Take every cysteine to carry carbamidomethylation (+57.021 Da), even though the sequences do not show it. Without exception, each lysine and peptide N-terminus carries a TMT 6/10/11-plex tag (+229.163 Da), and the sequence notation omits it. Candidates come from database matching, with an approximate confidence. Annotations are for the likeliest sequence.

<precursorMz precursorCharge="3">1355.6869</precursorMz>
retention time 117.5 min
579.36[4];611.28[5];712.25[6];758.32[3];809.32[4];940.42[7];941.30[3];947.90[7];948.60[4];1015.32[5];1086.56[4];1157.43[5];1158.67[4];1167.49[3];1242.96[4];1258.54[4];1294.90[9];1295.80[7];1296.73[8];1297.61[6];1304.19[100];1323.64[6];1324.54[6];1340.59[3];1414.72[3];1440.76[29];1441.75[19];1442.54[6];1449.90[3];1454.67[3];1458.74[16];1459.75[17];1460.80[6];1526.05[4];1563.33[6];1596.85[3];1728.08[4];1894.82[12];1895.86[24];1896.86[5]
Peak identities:
809.32	y6
940.42	y7 +M
1167.49	y9 +QV
1296.73	y10 +E
1459.75	y11 +Y
1596.85	y12 +H
1895.86	y15 +PN(+0.98)S
948.60	y15++
1304.19	y21++
1454.67	y24++ +TTV
1728.08	y29++
611.28	b3 +MLH
758.32	b4 +F
1015.32	b6 +QE
1086.56	b7 +A
1157.43	b8 +A
579.36	b8++
1258.54	b9 +T
1458.74	b11 +TV
1449.90	b23++
1563.33	b25++ +QV
1440.76	b23-H2O++ or b11-H2O
941.30	y7 isotope
1297.61	y10 isotope
1460.80	y11 isotope
1896.86	y15 isotope
Top candidate: MLHFQEAATTVPPMCLLPN(+0.98)SHYEQVMTAFGGK - likely, 80% or MLHFQEAATTVPPMCLLPNSHYEQVMTAFGGK picked at isotope +1 - long shot, 5%
Protein match: 2-hydroxyacyl-CoA lyase 1 (Hacl1, Q9QXE0)
Residues: 500-531
Organism: Mus musculus

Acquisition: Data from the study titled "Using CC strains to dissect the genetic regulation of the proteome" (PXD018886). Sampled organism(s): Mus musculus. Experimental condition: material: liver; strain: Collaborative Cross inbred strains (mixed); mixed: 10 Collaborative Cross mice of both sexes plus pooled reference channel. The sample was digested using trypsin. Instrument = Orbitrap Fusion Lumos; fragmentation = CID. Fragments were measured at unit resolution, so match them within 0.5 m/z.